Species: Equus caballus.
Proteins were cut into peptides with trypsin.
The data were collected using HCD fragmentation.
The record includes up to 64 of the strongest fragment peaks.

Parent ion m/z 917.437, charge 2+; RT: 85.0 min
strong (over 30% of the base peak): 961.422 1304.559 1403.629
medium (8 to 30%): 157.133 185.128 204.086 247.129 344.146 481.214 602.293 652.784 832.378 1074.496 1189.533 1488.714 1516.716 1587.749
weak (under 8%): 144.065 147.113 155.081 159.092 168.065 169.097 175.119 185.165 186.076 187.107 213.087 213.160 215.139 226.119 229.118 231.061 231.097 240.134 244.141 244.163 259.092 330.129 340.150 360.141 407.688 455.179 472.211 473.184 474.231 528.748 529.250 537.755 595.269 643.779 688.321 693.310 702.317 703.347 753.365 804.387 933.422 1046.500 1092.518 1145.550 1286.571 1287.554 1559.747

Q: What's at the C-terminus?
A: D, that is, aspartate.

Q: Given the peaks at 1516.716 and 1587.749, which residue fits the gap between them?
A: gap=71.033; residue=alanine (A); residue mass=71.037

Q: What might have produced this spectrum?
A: SRTEQTEELDDVIALD, 99%

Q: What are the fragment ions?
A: b(11) (1304.559), b(12) (1403.629), b(8) (961.422), internal-IA-CO (157.133), internal-IA (185.128), b(7) (832.378), b(11)^2 (652.784), y(2) (247.129), b(10) (1189.533), b(5) (602.293), internal-LDD (344.146), a(13) (1488.714), b(13) (1516.716), b(9) (1074.496), b(14) (1587.749), b(8)^2 (481.214), b(12)^2 (702.317), b(9)^2 (537.755), b(4) (474.231), b(12)-H2O^2 (693.310), a(14) (1559.747), b(11)-H2O^2 (643.779), internal-TE (231.097), internal-DD (231.061), b(8)-H2O^2 (472.211), internal-DDV (330.129), b(10)^2 (595.269), y(2)-H2O (229.118), b(9)-H2O^2 M+1 (529.250), internal-TEE (360.141), internal-VI-CO (185.165), internal-TE-H2O (213.087), internal-VI (213.160), b(9)-H2O^2 (528.748), a(7) (804.387), b(2) (244.141), a(8) (933.422), internal-EE (259.092)